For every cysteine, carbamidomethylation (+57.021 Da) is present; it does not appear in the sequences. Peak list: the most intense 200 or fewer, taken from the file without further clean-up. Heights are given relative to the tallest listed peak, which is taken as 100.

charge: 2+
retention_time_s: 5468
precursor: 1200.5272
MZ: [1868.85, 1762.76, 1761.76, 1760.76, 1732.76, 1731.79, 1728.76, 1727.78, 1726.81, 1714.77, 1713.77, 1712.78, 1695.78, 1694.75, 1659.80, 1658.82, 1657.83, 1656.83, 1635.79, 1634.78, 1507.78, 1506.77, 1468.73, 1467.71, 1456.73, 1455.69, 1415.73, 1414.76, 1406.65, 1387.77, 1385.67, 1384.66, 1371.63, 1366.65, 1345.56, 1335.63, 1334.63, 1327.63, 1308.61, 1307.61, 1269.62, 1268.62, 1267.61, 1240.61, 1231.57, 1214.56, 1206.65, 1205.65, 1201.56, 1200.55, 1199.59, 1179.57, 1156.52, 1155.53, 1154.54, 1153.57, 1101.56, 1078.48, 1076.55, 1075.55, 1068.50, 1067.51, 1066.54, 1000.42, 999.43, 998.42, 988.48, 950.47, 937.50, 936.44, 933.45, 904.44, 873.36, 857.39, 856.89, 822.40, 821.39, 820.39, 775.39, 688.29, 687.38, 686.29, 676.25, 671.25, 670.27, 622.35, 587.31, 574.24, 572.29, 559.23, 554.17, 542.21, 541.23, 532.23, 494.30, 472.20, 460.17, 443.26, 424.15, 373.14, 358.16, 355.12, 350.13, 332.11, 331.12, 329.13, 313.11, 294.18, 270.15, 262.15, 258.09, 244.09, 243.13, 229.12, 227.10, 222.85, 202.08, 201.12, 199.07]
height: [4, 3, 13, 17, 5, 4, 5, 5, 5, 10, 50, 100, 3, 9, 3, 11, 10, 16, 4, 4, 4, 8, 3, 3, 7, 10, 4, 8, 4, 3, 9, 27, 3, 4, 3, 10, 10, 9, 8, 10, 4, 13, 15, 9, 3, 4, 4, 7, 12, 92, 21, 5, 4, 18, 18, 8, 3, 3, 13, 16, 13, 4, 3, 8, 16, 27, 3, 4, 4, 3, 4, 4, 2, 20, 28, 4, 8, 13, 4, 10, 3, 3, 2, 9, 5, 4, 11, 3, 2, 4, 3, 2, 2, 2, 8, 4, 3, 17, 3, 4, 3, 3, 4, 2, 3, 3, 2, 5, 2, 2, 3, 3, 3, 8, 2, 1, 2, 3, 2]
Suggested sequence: VEQ[Deamidated]NSEPCAGSSSESDLQTVFK (prob. 95%)
Mods: deamidation on Q3; Chemical formula: C98H154N26O42S; Monoisotopic mass: 2399.0435 Da; Precursor error: -1.5 ppm; Source protein: Putative E3 ubiquitin-protein ligase UBR7 (UBR7, Q8N806); Organism: Homo sapiens
Annotated peaks: 201.12 [a2], 229.12 [b2], 294.18 [y2], 313.11 [int(Q[Deamidated]NS-H2O)], 329.13 [int(PCA)], 331.12 [int(Q[Deamidated]NS)], 332.11 [int(ESD)], 355.12 [int(EQ[Deamidated]N-H2O)], 358.16 [b3], 373.14 [int(EQ[Deamidated]N)], 472.20 [b4], 494.30 [y4], 541.23 [b5-H2O], 542.21 [b5-NH3], 559.23 [b5], 622.35 [y5], 670.27 [b6-H2O], 671.25 [b6-NH3], 688.29 [b6], 856.89 [y16++], 857.39 [y16++ iso1], 937.50 [y8], 1066.54 [y9], 1153.57 [y10], 1240.61 [y11], 1327.63 [y12], 1366.65 [y13-H2O], 1384.66 [y13], 1385.67 [y13 iso1], 1455.69 [y14], 1694.75 [y16-H2O], 1695.78 [y16-NH3], 1712.78 [y16], 1713.77 [y16 iso1], 1714.77 [y16 iso2]

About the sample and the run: This sample is of Homo sapiens origin. Recorded for this sample: run type: fraction series; material: cell lysate tryptic digest; method: 2D SCX-RP UHPLC-MS/MS, long gradients; fraction: SCX 10 mM salt step. Digest: trypsin. Fragmentation was done with HCD.